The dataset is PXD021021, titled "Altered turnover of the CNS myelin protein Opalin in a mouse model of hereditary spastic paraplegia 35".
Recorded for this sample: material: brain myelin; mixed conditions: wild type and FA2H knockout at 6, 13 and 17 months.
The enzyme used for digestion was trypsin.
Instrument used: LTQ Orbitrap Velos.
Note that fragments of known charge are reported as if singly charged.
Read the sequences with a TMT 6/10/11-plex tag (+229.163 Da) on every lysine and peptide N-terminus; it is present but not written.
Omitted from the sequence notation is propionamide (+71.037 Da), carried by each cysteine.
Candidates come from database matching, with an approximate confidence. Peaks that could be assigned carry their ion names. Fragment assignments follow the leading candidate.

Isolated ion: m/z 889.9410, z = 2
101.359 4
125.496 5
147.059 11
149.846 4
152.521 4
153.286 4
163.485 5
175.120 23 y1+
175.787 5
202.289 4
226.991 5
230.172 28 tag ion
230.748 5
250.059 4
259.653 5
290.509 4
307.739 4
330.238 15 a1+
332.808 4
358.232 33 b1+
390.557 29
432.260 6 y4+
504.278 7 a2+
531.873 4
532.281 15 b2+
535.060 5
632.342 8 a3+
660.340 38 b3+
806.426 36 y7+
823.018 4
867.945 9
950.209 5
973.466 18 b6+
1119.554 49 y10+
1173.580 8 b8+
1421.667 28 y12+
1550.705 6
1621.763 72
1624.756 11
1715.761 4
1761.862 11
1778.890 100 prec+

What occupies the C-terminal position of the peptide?
The residue is arginine (R).

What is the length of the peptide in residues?
The peptide is 13 residues long.

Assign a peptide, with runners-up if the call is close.
QCQPTDTVCASVR
Certainty: high, 99%
Alternative assignments: none in contention